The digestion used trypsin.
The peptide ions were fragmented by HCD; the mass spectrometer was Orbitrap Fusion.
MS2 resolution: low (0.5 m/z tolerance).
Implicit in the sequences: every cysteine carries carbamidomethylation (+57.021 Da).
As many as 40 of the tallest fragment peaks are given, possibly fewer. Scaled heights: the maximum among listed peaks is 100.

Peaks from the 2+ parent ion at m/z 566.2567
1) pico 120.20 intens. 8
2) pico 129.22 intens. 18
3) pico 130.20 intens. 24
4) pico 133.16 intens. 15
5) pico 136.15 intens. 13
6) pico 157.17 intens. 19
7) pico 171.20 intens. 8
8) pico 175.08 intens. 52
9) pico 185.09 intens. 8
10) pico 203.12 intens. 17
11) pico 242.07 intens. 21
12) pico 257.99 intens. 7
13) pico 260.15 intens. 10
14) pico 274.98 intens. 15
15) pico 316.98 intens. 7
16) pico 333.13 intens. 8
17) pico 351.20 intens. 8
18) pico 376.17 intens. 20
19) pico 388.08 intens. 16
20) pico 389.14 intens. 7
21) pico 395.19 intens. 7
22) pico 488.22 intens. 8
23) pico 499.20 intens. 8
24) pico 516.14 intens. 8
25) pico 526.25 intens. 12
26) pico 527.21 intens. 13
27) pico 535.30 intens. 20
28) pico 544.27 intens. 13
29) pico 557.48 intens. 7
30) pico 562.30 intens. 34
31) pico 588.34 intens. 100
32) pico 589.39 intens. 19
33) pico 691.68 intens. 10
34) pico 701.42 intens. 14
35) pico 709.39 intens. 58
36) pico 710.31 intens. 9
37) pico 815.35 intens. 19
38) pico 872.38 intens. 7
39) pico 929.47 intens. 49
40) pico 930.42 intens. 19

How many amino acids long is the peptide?
It has 10 residues.

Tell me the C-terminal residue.
Arginine [R].

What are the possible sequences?
TTGYFNDSAR, probability 99%

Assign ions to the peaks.
immonium F 120.20, immonium Y 136.15, y1-H2O 157.17, y1 or a2 175.08, b2-H2O 185.09, b2 203.12, b3-H2O 242.07, b3 260.15, y3 333.13, a4 395.19, y5-H2O 544.27, p-H2O 2+ 557.48, y5 562.30, y6 709.39, y6 13C 710.31, y7 872.38, y8 929.47, y8 13C 930.42

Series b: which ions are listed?
b2 and b3.

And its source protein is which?
Lipoprotein (KEC54_11535, A0AAX3WKP3), residues 101 to 110 (not unique: other genes encoding it, 2).

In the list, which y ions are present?
y3, y5, y6, y7 and y8.